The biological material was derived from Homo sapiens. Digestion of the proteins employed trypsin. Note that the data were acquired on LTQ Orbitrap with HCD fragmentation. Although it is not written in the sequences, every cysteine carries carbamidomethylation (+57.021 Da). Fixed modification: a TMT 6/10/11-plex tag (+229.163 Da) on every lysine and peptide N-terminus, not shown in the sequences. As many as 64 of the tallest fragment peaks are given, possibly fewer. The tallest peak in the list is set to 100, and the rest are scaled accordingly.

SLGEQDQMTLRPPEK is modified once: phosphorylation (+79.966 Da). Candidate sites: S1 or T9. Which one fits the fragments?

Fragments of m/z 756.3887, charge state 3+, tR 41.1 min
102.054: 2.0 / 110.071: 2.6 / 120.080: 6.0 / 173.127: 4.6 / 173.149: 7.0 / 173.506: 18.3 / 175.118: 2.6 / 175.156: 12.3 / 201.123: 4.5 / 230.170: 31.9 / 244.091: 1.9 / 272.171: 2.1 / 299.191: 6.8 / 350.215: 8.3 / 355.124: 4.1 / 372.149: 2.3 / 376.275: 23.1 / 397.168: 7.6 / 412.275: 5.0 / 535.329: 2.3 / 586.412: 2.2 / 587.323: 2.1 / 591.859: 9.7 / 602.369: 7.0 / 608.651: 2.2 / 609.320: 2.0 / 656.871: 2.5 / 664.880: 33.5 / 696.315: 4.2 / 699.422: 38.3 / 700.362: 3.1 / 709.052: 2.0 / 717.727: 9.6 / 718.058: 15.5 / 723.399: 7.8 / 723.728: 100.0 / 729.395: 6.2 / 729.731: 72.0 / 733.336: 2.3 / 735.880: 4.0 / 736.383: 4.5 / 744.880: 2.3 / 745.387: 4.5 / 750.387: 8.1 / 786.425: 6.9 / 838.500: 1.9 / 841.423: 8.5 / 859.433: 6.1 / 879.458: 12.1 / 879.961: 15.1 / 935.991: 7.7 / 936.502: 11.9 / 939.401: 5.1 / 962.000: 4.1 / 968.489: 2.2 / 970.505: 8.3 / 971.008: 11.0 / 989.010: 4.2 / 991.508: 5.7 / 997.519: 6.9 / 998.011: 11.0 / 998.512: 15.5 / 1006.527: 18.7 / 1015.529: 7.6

The modification sits at S1, so the peptide is S[Phospho]LGEQDQMTLRPPEK. The fragment evidence, y9 2+ at 664.880, y13 2+ at 879.458 and y14 2+ at 935.991, agrees with S1 but not with T9.

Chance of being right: 99%
Peak identities: immonium E (102.054), whole tag (230.170), internal-QD (244.091), y4 2+ (350.215), internal-QDQ (372.149), y1 (376.275), b1 (397.168), b2-H3PO4 (412.275), y7 2+ (535.329), y3 (602.369), y9 2+ (664.880), b4 (696.315), y4 (699.422), precursor-H3PO4 3+ (723.728), b11-H3PO4 2+ (735.880), b11-H3PO4 2+ isotope (736.383), precursor-H2O 3+ (750.387), y11 2+ (786.425), y5-NH3 (838.500), b6-H3PO4 (841.423), y13 2+ (879.458), y13 2+ isotope (879.961), y14 2+ (935.991), b6 (939.401)